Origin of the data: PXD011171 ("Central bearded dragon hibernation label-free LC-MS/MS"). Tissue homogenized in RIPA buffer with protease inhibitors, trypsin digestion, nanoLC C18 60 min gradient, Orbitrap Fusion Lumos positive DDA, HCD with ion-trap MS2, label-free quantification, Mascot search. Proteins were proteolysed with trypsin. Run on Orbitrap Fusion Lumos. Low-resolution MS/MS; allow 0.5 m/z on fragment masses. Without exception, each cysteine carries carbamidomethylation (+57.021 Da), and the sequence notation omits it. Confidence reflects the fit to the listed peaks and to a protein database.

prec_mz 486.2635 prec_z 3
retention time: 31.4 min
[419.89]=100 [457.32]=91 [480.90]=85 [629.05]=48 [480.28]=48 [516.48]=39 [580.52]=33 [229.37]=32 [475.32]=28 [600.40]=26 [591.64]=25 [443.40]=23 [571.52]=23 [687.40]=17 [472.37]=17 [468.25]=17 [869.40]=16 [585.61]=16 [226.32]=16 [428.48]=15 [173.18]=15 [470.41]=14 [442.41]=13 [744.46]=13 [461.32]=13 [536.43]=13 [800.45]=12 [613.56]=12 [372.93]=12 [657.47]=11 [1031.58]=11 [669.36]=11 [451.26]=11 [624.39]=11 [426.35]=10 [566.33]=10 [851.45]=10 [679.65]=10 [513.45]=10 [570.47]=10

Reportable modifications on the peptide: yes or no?
None.

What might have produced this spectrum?
EAPKASESSLPKGR
P(correct): 0.99

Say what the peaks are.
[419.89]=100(y12^3) [457.32]=91(y4) [480.90]=85(y9^2) [629.05]=48(y12^2) [480.28]=48(unassigned) [516.48]=39(y10^2) [580.52]=33(y11^2) [229.37]=32(y4^2) [475.32]=28(unassigned) [600.40]=26(unassigned) [591.64]=25(unassigned) [443.40]=23(y13^3) [571.52]=23(y11-H2O^2) [687.40]=17(unassigned) [472.37]=17(unassigned) [468.25]=17(unassigned) [869.40]=16(b9-H2O) [585.61]=16(unassigned) [226.32]=16(unassigned) [428.48]=15(b13^3 or y8-H2O^2) [173.18]=15(a2) [470.41]=14(unassigned) [442.41]=13(unassigned) [744.46]=13(y7) [461.32]=13(unassigned) [536.43]=13(unassigned) [800.45]=12(b8) [613.56]=12(b12^2) [372.93]=12(y7^2) [657.47]=11(y6) [1031.58]=11(y10) [669.36]=11(unassigned) [451.26]=11(unassigned) [624.39]=11(unassigned) [426.35]=10(b4) [566.33]=10(b6-H2O) [851.45]=10(unassigned) [679.65]=10(unassigned) [513.45]=10(unassigned) [570.47]=10(y5)

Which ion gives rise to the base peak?
At m/z 419.89 the ion is y12^3, which denotes the last 12 residues (PKASESSLPKGR), charge 3+.

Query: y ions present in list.
y4, y5, y6, y7, y9, y10, y11, y12 and y13.

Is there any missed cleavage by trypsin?
Uncut after K4 and K12; total 2.

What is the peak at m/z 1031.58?
The m/z 1031.58 peak is y10, meaning the last 10 residues (ASESSLPKGR), charge 1+.